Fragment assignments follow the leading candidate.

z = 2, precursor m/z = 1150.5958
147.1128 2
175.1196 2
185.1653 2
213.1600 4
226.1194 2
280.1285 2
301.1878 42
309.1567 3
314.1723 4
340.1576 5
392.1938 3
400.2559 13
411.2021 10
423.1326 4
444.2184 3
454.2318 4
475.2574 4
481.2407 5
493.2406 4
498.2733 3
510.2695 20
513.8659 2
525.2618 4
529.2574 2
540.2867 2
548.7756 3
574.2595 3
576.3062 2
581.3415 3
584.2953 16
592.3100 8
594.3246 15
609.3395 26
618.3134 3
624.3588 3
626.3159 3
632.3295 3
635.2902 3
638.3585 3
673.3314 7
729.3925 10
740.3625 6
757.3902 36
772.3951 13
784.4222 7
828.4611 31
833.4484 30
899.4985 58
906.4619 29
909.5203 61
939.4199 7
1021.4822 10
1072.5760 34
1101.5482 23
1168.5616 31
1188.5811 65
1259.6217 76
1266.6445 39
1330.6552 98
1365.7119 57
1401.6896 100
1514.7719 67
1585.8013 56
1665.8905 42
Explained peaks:
* 147.1128 = y1
* 301.1878 = y3
* 400.2559 = y4
* 909.5203 = y9
* 1072.5760 = y10
* 1665.8905 = y16
* 833.4484 = y16^2
* 213.1600 = b2
* 475.2574 = b4
* 635.2902 = b5
* 185.1653 = a2
Proposed peptides:
- LVFDC[Carbamidomethyl]PPNTALYPQNAVVPGK (90%)
Formula: C105H162N26O30S
Calculated mass: 2299.1671 Da
Precursor error: +4.3 ppm
Matched intensity: 19%
Bond coverage: 8 of 20
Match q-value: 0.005
Species: Toxoplasma gondii
Measured neutral mass: 2299.177 Da
Order not shown by the fragments: L1-V2, F3-D4, P6-L11, P13-V17, P19-G20

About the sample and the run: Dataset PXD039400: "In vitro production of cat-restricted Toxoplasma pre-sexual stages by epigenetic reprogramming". Species in the dataset: Homo sapiens and Toxoplasma gondii RH. The sample: strain: RH AP2XII-1 mAID / AP2XI-2 mAID; material: infected human foreskin fibroblast cells; genotype: AP2XII-1 and AP2XI-2 conditional double knockdown (auxin-inducible degron); treatment: indole-3-acetic acid (AP2 depletion); time: 48 h; medium: DMEM with 10% fetal bovine serum. The digest was prepared with trypsin. The measurements were made on Q Exactive HF.